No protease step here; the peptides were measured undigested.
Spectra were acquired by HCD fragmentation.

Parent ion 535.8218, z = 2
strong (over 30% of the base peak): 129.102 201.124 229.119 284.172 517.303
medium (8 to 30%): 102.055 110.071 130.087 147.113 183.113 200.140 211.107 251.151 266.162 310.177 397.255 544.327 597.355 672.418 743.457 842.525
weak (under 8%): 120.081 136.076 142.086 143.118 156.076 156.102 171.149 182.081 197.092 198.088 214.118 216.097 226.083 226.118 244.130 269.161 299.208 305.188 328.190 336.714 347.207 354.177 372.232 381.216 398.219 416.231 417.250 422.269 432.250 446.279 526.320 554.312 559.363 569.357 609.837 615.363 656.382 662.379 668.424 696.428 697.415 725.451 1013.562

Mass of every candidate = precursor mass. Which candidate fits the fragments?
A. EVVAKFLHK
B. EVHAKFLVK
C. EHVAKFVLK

Candidate A. Number of matched b and y ions: 11 for A, 3 for B and 1 for C.

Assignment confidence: 99%
Peak assignments:
m/z 147.113: y1
m/z 284.172: y2
m/z 397.255: y3
m/z 544.327: y4
m/z 672.418: y5
m/z 336.714: y5²⁺
m/z 743.457: y6
m/z 372.232: y6²⁺
m/z 842.525: y7
m/z 229.119: b2
m/z 328.190: b3
m/z 129.102: y1-H2O
m/z 130.087: y1-NH3
m/z 266.162: y2-H2O
m/z 211.107: b2-H2O
m/z 310.177: b3-H2O
m/z 381.216: b4-H2O
m/z 656.382: b6-H2O
m/z 102.055: a1
m/z 201.124: a2
m/z 200.140: AK internal
m/z 251.151: LH internal
m/z 299.208: VAK internal
m/z 347.207: AKF internal
m/z 398.219: FLH internal
m/z 446.279: VAKF internal
m/z 110.071: immonium H
m/z 120.081: immonium F